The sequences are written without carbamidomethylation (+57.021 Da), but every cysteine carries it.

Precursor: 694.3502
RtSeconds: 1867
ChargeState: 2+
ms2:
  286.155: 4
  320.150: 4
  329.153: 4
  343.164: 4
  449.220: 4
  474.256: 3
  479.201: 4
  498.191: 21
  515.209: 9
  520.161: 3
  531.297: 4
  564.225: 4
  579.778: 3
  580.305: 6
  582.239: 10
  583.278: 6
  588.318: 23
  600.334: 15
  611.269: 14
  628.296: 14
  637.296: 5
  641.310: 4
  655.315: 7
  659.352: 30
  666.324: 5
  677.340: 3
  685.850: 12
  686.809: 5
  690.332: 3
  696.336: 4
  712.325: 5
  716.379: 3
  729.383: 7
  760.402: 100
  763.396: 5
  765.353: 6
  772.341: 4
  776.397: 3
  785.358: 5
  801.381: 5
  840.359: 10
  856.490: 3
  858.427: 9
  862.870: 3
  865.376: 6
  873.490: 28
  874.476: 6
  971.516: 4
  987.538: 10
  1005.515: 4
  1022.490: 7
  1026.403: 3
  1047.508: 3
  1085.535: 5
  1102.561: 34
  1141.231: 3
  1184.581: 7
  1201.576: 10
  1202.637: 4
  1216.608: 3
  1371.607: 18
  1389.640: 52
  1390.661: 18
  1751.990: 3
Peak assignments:
| m/z | ion |
|---|---|
| 760.402 | y7 |
| 1102.561 | y10 |
| 659.352 | y6 |
| 873.490 | y8 |
| 588.318 | y5 |
| 498.191 | b5-17 |
| 611.269 | b6-17 |
| 628.296 | b6 |
| 987.538 | y9 |
| 515.209 | b5 |
| 1085.535 | y10-17 |
| 712.325 | b7-17 |
| 343.164 | DNL internal |
| 531.297 | y4 |
Proposed peptide: ADVDNLTAGVIHY
Chance of being right: 99%
Modified residues: none; Formula: C61H94N16O21; Theoretical neutral mass: 1386.6779 Da; Mass error: +5.7 ppm; Intensity explained: 47%; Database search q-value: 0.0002; Observed mass: 1386.686 Da; Cleavage: one end was not made by the enzyme

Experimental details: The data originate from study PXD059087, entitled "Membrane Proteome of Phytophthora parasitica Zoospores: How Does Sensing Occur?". Origin (species): Phytophthora nicotianae. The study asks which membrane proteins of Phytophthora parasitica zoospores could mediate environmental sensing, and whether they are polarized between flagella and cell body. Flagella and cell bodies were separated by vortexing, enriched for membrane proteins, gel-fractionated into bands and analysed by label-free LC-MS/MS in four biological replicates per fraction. Experimental condition: material: zoospore flagella membrane fraction; time: zoospore stage; medium: V8 liquid medium, then 2% water agar for 7 days, zoospores released in water; extract: membrane-enriched (Mem-PER), SDS-PAGE gel band in-gel tryptic digest. Proteins were subjected to digestion with trypsin. The experiment used timsTOF Pro as its mass spectrometer.